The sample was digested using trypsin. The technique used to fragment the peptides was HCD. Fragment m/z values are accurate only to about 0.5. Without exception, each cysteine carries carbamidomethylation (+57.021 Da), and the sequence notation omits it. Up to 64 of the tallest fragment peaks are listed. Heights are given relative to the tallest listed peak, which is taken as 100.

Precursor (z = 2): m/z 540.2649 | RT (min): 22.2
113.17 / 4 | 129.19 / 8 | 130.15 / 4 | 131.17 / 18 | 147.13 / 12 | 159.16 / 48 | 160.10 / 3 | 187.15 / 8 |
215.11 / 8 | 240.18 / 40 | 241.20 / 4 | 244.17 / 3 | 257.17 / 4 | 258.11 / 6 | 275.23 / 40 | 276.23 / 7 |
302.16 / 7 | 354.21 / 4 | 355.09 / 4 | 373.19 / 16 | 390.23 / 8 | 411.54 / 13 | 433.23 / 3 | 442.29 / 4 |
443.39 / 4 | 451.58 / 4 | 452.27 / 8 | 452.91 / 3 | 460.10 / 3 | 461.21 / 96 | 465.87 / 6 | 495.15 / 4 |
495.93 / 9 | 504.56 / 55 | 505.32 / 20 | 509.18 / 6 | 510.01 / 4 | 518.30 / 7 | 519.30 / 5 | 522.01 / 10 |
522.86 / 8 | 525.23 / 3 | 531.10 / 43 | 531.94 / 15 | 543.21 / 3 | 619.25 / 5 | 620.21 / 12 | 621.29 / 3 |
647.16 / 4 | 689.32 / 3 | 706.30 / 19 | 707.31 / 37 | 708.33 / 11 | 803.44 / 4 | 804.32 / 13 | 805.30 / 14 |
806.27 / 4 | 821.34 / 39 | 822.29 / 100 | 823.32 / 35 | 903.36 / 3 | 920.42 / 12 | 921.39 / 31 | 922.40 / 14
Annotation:
a2 131.17
y1 147.13
b2 159.16
b3-H2O 240.18
y2-H2O 257.17
y2 275.23
y6^2 354.21
b4-H2O 355.09
b4 373.19
y3 390.23
y7^2 411.54
b5-H2O 442.29
b5 460.10
y8^2 461.21
y9-H2O^2 495.93
y9^2 504.56
y4 519.30
prec-H2O^2 531.10
b6-H2O 543.21
y5 620.21
y5 iso1 621.29
y6-H2O 689.32
y6 707.31
y6 iso1 708.33
y7-H2O 804.32
b8 805.30
b8 iso1 806.27
y7 822.29
y7 iso1 823.32
y8-H2O 903.36
y8 921.39
y8 iso1 922.40
Leading candidate: ASVDSTQ(+0.98)DKK
Estimated probability: 98%
Theoretical neutral mass: 1078.5142 Da
Precursor mass error: +0.9 ppm
Share of listed intensity explained: 74%
Bond coverage: 9 of 9
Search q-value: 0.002
Measured neutral mass: 1078.515 Da